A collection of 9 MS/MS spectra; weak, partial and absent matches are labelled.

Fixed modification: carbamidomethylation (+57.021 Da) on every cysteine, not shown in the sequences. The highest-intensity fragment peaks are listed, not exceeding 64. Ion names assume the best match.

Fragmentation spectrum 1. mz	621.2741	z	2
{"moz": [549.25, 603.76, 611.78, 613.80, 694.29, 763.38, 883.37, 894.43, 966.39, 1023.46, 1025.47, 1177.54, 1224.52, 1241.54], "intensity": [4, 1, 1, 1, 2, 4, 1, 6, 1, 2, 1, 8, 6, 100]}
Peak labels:
- 549.25: y5
- 763.38: y6
- 894.43: y7
- 1023.46: y8
- 1241.54: parent
Possible sequences: {"M[+15.9949]AEMK[+86.0368]TEDGK": 0.40}

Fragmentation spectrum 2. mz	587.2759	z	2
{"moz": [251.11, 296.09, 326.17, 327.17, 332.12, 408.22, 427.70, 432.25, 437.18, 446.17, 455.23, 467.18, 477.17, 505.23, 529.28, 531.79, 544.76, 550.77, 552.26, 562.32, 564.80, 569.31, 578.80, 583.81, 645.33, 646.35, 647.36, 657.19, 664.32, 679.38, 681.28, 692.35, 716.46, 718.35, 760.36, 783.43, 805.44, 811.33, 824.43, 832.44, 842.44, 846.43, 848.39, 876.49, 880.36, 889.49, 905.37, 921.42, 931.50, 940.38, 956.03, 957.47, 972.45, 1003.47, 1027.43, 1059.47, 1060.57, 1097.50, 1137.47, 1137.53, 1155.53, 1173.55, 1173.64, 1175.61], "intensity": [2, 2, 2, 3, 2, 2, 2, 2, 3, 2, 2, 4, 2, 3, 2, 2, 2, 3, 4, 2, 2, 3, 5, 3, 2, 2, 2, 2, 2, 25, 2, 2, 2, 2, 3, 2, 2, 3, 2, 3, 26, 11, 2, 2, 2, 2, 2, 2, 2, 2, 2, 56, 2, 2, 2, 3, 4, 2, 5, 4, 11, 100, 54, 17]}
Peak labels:
- 408.22: y3
- 679.38: y5
- 842.44: y6
- 880.36: b7
- 957.47: y7
- 1027.43: b8
- 1173.55: parent
Possible sequences: {"SEDYGK[+86.0368]NFK": 0.90}

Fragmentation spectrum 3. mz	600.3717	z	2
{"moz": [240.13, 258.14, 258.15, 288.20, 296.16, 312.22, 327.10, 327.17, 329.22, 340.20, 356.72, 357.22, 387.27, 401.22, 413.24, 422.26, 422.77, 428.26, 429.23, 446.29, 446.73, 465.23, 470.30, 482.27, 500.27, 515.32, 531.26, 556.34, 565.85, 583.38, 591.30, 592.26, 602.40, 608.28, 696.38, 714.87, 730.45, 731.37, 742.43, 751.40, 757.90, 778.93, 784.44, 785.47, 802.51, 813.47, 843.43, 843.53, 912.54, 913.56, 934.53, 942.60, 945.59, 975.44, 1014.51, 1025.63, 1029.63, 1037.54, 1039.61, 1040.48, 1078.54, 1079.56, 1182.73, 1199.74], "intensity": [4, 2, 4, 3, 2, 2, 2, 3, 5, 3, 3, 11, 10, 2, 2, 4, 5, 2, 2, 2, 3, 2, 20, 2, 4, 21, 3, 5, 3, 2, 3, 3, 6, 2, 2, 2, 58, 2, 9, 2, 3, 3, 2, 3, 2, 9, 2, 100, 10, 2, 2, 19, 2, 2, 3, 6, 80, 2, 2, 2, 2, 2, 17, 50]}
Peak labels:
- 240.13: b3-H2O
- 288.20: y2
- 329.22: a4
- 356.72: y5-H2O(2+)
- 357.22: b4
- 387.27: y3
- 422.26: y6(2+)
- 470.30: b5
- 515.32: y8(2+)
- 556.34: y9-NH3(2+)
- 730.45: y5
- 785.47: a7
- 813.47: b7
- 843.53: y6
- 912.54: b8
- 942.60: y7
- 1025.63: b9
- 1029.63: y8
- 1199.74: parent
Possible sequences: {"AVSVIEK[+86.0368]VLR": 0.80}

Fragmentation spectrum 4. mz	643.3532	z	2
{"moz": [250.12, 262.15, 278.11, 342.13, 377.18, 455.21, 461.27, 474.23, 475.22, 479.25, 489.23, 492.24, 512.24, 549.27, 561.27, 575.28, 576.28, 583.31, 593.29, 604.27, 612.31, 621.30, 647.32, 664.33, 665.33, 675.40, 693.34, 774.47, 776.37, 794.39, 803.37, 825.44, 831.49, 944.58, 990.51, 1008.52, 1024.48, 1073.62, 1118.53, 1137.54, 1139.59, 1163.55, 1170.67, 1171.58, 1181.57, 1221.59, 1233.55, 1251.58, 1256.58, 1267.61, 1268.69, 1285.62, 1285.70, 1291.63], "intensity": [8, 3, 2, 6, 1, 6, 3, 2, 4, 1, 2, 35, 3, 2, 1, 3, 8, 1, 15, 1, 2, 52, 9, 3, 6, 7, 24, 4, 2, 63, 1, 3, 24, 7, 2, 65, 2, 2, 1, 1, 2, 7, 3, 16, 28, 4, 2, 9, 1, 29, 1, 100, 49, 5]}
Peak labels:
- 342.13: b3
- 455.21: b4
- 461.27: y4
- 512.24: b5
- 593.29: b6-H2O
- 675.40: y5
- 774.47: y6
- 825.44: b7
- 831.49: y7
- 944.58: y8
- 1073.62: y9
- 1139.59: b10
- 1170.67: y10
- 1285.70: parent
Possible sequences: {"DPELGVK[+86.0368]SVQK": 0.40}

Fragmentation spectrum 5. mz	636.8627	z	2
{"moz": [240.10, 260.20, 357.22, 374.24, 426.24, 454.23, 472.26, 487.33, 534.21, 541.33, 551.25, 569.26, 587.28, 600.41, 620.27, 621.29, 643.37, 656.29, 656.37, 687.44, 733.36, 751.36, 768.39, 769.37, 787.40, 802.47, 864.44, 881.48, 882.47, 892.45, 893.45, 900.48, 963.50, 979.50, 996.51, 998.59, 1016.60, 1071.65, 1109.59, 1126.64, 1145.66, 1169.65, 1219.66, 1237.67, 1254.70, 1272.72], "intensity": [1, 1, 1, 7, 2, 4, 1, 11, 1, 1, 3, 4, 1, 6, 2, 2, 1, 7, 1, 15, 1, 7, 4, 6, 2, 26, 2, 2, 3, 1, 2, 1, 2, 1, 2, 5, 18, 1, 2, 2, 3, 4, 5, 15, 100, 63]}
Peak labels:
- 240.10: b2-NH3
- 260.20: y2
- 357.22: y3-NH3
- 374.24: y3
- 454.23: b3-NH3
- 487.33: y4
- 569.26: b4-NH3
- 600.41: y5
- 656.29: b5-NH3
- 687.44: y6
- 768.39: b6-H2O
- 769.37: b6-NH3
- 802.47: y7
- 881.48: b7-H2O
- 998.59: y8-H2O
- 1016.60: y8
- 1109.59: b9-NH3
- 1126.64: y9-H2O
- 1272.72: parent
Possible sequences: {"QQK[+86.0368]DSLINLK": 0.90}

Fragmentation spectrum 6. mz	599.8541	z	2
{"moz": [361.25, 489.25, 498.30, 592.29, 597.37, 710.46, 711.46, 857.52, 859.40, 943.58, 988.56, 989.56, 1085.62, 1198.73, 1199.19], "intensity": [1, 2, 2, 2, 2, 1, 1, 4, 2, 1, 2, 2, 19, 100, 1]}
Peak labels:
- 361.25: y2
- 489.25: b4
- 498.30: y3
- 597.37: y4
- 710.46: y5
- 857.52: y6
- 988.56: y7
- 989.56: y7 iso1
- 1085.62: y8
Possible sequences: {"IPMFIVHK[+86.0368]K": 0.85}

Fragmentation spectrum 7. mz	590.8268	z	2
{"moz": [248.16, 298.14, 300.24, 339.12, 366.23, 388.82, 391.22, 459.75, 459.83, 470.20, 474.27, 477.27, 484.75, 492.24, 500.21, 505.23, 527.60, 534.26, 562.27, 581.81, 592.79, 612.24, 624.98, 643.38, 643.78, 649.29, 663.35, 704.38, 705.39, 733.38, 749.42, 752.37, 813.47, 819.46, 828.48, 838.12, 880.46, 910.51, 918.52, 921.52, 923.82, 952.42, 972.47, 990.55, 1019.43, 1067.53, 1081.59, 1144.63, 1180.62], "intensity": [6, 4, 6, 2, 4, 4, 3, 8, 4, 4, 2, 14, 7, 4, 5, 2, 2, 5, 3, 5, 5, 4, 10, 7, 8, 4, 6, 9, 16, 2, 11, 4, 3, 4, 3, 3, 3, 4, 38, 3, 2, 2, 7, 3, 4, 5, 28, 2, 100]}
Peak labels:
- 248.16: y2
- 477.27: b3
- 492.24: y4
- 581.81: parent-H2O(2+)
- 704.38: y6
- 918.52: y7
- 1081.59: y8
Possible sequences: {"VYK[+86.0368]LVEDTK": 0.90}

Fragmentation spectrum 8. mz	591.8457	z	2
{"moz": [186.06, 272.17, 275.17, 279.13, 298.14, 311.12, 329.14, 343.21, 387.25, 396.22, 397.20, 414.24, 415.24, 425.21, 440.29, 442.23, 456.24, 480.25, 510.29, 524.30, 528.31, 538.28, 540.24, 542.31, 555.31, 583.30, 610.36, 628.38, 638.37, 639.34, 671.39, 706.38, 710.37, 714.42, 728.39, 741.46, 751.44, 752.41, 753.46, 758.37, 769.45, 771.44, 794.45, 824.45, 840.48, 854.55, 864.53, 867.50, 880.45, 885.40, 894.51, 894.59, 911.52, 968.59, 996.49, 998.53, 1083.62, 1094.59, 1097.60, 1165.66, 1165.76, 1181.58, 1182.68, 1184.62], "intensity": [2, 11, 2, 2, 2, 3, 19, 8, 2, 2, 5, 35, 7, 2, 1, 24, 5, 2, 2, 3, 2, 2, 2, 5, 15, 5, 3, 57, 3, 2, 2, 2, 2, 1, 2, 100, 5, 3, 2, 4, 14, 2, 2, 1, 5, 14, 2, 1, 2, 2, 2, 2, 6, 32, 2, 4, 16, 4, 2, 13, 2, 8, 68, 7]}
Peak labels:
- 272.17: y2
- 329.14: b3
- 343.21: y3
- 414.24: y4
- 442.23: b4
- 456.24: int(DNII)
- 538.28: b5-NH3
- 542.31: y9(2+)
- 555.31: b5
- 628.38: y5
- 741.46: y6
- 751.44: b6-H2O
- 752.41: b6-NH3
- 769.45: b6
- 840.48: b7
- 854.55: y7
- 894.51: b8-NH3
- 911.52: b8
- 968.59: y8
- 1083.62: y9
- 1182.68: parent
Possible sequences: {"VDNIIK[+86.0368]AAPR": 0.90}

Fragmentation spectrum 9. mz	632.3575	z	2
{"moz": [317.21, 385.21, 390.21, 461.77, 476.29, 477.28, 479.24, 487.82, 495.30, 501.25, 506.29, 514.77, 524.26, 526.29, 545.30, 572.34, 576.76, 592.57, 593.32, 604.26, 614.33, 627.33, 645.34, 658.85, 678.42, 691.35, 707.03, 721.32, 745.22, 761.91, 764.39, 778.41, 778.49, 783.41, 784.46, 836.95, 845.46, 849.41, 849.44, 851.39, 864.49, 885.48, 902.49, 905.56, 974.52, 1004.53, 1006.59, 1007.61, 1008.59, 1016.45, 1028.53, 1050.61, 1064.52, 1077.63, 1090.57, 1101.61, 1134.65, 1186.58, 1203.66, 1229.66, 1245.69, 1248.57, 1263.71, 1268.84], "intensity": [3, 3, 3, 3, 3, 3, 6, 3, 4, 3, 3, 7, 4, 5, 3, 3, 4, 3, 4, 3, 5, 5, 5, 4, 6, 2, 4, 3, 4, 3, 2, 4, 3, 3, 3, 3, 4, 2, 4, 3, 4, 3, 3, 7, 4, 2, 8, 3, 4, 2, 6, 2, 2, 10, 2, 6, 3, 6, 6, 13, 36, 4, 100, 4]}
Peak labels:
- 495.30: y8-NH3(2+)
- 678.42: y5
- 905.56: y7
- 1006.59: y8
- 1077.63: y9
- 1263.71: parent
Possible sequences: {"WATQVFKGLK[+86.0368]": 0.30, "WATQVFK[+86.0368]GLK": 0.10}

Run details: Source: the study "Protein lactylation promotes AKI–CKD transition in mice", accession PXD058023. Organism(s): Mus musculus. Cleaved with trypsin. Spectra from timsTOF Pro. Fragment m/z values are singly charged equivalents where a charge could be assigned, and as recorded otherwise.